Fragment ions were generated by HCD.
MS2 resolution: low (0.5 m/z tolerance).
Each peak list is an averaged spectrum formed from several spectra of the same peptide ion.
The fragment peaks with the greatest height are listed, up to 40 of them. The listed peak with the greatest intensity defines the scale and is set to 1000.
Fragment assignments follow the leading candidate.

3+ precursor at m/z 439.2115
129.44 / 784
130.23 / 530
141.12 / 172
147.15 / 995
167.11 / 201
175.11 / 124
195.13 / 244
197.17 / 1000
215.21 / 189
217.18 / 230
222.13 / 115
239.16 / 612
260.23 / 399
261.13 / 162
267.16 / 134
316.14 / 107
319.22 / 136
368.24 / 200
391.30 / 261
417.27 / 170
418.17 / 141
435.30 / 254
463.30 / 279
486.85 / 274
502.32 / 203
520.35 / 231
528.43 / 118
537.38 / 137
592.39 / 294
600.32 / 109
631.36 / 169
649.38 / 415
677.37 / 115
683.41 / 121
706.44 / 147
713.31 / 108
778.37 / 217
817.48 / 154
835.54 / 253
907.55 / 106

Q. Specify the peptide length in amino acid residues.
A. Number of residues: 11.

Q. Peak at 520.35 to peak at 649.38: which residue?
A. Observed difference: 129.03. Matching residue: glutamate (E). Residue mass: 129.04.

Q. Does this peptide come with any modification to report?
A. No.

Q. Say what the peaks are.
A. y1 +K at 147.15, y2 +I at 260.23, y3 +M at 391.30, y4 +E at 520.35, y5 +E at 649.38, y6 +G at 706.44, y7 +E at 835.54, y8++ +H at 486.85, y9++ +T at 537.38, y4-H2O at 502.32, y5-H2O at 631.36, b7-H2O at 778.37, a2 at 215.21, a3 or y5-H2O++ at 316.14, b8++ or b4-H2O at 463.30

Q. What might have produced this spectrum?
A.
#1 ELTHEGEEMIK - 0.99

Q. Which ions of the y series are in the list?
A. y1, y2, y3, y4, y5, y6, y7, y8 and y9.

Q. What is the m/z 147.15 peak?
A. The signal at m/z 147.15 corresponds to y1, namely the last residue (K), charge 1+.